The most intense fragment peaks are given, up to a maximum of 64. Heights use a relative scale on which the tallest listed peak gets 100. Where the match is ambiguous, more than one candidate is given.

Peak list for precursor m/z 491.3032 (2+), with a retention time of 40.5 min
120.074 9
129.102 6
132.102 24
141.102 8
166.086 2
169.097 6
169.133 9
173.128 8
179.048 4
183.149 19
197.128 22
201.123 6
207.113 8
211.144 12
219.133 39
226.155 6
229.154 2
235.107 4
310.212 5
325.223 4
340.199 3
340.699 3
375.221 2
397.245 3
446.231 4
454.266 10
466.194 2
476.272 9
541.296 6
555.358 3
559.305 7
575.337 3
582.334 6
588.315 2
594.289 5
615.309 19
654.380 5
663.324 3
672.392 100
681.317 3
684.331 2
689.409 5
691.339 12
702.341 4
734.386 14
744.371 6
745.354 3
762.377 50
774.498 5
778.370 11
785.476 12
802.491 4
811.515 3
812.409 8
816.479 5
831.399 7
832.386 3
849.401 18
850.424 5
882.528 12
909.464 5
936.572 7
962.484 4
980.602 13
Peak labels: 132.102 -> y1 +I; 219.133 -> y2 +S; 476.272 -> y4 +KE; 575.337 -> y5 +V; 672.392 -> y6 +P; 785.476 -> y7 +I; 882.528 -> y8 +P; 197.128 -> b2 +VP; 310.212 -> b3 +I; 201.123 -> y2-H2O; 654.380 -> y6-H2O; 169.133 -> a2; 325.223 -> int(PVK); 454.266 -> int(PVKE); 541.296 -> int(PVKES)
Rank 1: VPIPVKESI
Estimated probability: 99%
Theoretical neutral mass: 980.5906 Da
Matched intensity: 43%
Bonds covered: 7 of 8
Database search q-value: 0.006
From protein: U5 small nuclear ribonucleoprotein 200 kDa helicase (SNRNP200, O75643)
Taxon: Homo sapiens
Residues the ladder does not order: K6-E7

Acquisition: Derived from Homo sapiens. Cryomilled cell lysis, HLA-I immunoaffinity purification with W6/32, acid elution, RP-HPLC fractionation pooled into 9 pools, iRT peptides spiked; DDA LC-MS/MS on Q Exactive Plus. Sample conditions: strain: C1R.B*07:02; material: B-lymphoblastoid cells; genotype: transfected with HLA-B*07:02; treatment: uninfected; extract: HLA class I peptides immunopurified with W6/32 antibody; fraction: pool 6. No enzymatic digestion preceded the measurement of these peptides.